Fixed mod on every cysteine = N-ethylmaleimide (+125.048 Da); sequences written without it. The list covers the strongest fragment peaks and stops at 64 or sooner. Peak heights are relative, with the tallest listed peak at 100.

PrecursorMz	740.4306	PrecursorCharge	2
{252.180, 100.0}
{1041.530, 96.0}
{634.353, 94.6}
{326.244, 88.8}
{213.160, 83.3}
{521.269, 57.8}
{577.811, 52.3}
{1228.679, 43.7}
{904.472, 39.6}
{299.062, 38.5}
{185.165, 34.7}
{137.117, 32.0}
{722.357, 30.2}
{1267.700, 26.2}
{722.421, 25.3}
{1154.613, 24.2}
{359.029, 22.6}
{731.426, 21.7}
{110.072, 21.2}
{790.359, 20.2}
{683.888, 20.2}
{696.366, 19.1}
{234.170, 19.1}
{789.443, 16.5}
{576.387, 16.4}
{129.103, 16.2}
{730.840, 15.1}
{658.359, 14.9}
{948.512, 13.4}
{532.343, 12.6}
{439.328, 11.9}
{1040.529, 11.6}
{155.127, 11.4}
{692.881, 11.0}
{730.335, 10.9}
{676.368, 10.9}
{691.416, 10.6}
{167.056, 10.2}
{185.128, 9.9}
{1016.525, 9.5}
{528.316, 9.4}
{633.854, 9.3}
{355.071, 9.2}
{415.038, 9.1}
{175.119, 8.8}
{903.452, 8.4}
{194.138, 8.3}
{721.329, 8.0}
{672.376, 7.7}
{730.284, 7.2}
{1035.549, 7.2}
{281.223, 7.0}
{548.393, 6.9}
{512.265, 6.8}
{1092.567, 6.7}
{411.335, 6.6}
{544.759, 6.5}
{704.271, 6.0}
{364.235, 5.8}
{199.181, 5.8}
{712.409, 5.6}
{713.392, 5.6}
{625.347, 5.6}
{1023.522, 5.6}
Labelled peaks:
155.127,y(1) +K[Label:13C(6)15N(2)]
252.180,y(2) +P
532.343,y(5) +SGK[Label:13C(6)15N(2)]
789.443,y(7) +QE
904.472,y(8) +D
1041.530,y(9) +H
521.269,y(9) 2+
1154.613,y(10) +I
577.811,y(10) 2+
1267.700,y(11) +L
634.353,y(11) 2+
683.888,y(12) 2+ +V
213.160,b(2) +IV
326.244,b(3) +L
439.328,b(4) +I
576.387,b(5) +H
691.416,b(6) +D
948.512,b(8) +QE
1035.549,b(9) +S
1092.567,b(10) +G
1228.679,b(11) +K[Label:13C(6)15N(2)]
137.117,y(1)-H2O
234.170,y(2)-H2O
1023.522,y(9)-H2O
512.265,y(9)-H2O 2+
625.347,y(11)-H2O 2+
185.165,a(2)
411.335,a(4)
548.393,a(5)
731.426,precursor-H2O 2+
194.138,int. GK[Label:13C(6)15N(2)]
364.235,int. LIH
110.072,H immonium
Peptide call: IVLIHDQESGK[Label:13C(6)15N(2)]PK[Label:13C(6)15N(2)] (0.99)
Mods: a heavy SILAC label on K11 and a heavy SILAC label on K13
Theoretical neutral mass: 1478.8428 Da
Precursor error: +2.6 ppm
Intensity explained: 72%
Bonds covered: 11 of 12
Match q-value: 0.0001
Species: Drosophila melanogaster
Neutral mass: 1478.847 Da
Order not shown by the fragments: Q7-E8

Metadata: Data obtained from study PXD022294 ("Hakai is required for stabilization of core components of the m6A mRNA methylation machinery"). Taxon: Drosophila melanogaster. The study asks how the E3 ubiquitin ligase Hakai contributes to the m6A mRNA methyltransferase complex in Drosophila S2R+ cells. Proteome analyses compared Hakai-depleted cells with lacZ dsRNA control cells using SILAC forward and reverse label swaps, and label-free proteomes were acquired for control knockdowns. Recorded for this sample: strain: S2R+; material: cells; silac mix: Hakai knockdown (heavy) vs lacZ control knockdown (light), forward. Digest: trypsin. Data were collected with HCD fragmentation on Q Exactive Plus.